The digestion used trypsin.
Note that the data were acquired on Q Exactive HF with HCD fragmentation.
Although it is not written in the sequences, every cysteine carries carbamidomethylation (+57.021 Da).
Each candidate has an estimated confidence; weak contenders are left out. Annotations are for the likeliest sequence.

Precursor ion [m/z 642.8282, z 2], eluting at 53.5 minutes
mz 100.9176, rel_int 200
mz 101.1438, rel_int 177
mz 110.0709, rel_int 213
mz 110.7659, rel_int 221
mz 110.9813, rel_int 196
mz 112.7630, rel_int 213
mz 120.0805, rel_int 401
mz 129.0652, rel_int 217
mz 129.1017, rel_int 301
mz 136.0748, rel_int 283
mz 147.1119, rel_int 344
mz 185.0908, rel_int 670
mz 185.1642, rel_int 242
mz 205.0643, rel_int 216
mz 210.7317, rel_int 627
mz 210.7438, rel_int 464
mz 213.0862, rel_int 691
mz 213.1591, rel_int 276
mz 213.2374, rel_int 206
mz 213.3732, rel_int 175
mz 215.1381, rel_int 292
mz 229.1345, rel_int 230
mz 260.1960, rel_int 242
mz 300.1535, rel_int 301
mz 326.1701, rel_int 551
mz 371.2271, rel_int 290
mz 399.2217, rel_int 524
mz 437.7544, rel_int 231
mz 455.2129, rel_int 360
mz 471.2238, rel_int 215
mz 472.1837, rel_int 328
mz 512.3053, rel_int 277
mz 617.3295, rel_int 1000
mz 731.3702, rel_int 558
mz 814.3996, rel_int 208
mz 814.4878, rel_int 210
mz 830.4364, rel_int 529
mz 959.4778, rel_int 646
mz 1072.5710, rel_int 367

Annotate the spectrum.
617.3295 y5; 213.0862 b2; 185.0908 a2; 959.4778 y8; 731.3702 y6; 326.1701 b3; 830.4364 y7; 1072.5710 y9; 455.2129 b4; 147.1119 y1; 472.1837 internal-NPME; 129.1017 y1-H2O; 371.2271 y3-H2O; 260.1960 y2; 471.2238 internal-PMEI

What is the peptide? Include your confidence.
DPLEVNPMEIK
Estimated confidence: 0.99

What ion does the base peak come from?
m/z 617.3295 is labelled y5, which refers to the last 5 residues (PMEIK), charge 1+.

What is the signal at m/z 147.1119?
m/z 147.1119 corresponds to y1, i.e. the last residue (K), charge 1+.

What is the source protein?
Uncharacterized protein LOC116301762 (LOC116301762, A0A6P8IJX0, Actinia tenebrosa), residues 529 to 539.